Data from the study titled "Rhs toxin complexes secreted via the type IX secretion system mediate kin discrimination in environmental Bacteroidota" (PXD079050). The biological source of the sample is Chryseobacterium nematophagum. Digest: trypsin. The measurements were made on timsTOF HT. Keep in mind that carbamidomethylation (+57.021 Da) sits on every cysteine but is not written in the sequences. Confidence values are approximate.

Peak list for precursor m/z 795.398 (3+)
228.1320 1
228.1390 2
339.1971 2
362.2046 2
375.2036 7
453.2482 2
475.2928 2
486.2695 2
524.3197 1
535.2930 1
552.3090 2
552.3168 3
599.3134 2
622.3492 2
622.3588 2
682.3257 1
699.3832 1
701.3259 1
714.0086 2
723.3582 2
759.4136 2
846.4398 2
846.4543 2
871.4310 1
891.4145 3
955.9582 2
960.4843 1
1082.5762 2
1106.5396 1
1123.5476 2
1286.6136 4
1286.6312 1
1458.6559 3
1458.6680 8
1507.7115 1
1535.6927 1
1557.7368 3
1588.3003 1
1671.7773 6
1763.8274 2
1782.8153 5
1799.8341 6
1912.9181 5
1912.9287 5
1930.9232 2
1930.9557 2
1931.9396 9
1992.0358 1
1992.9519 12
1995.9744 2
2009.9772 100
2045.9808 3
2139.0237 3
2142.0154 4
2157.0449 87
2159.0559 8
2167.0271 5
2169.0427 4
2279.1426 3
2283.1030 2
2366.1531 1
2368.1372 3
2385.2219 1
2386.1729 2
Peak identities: 362.2046 = y3 +NTK; 475.2928 = y4 +I; 622.3588 = y5 +F; 759.4136 = y6 +H; 846.4398 = y7 +S; 960.4843 = y8 +N; 1123.5476 = y9 +Y; 1286.6136 = y10 +Y; 701.3259 = y11++ +D; 1458.6680 = y12 +G; 1557.7368 = y13 +V; 1671.7773 = y14 +N; 1799.8341 = y15 +Q; 1912.9181 = y16 +L; 2009.9772 = y17 +P; 2157.0449 = y18 +F; 228.1320 = b2 +NI; 375.2036 = b3 +F; 1106.5396 = y9-NH3; 1782.8153 = y15-NH3; 891.4145 = y15-H2O++; 1992.9519 = y17-NH3; 2139.0237 = y18-H2O; 453.2482 = internal PLQN; 486.2695 = internal FPLQ; 552.3168 = internal PLQNV
Possible peptides:
* NIFPLQNVGDYYNSHFINTK (confidence 99%)
Mods: none; Explained intensity: 75%; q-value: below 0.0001; Measured neutral mass: 2383.172 Da; Residues the ladder does not order: N1-I2, N18-K20